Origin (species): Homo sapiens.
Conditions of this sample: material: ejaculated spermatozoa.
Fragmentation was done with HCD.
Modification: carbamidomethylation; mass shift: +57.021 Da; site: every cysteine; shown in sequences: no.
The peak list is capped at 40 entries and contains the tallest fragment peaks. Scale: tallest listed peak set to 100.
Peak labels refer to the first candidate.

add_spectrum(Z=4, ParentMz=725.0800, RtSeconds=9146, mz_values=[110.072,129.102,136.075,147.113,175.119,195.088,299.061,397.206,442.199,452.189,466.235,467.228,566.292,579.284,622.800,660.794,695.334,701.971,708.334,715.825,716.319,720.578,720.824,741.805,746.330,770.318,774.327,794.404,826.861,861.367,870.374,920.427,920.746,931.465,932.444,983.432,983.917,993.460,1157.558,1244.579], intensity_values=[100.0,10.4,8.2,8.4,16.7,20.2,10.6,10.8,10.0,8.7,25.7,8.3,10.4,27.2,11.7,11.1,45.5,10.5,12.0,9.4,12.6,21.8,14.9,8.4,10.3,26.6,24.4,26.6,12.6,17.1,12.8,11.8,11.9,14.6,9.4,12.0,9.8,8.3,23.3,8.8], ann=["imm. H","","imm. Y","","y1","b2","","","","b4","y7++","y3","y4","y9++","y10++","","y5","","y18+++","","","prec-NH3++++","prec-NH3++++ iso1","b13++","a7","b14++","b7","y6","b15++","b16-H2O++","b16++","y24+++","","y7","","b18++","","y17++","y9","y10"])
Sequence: HGQEQGHHGQEEQGLSPEHVEVYER isolated at M+1
Certainty: fairly confident
Formula: C121H178N40O44
Monoisotopic mass: 2895.2921 Da
Matched intensity: 81%
Bond coverage: 15 of 24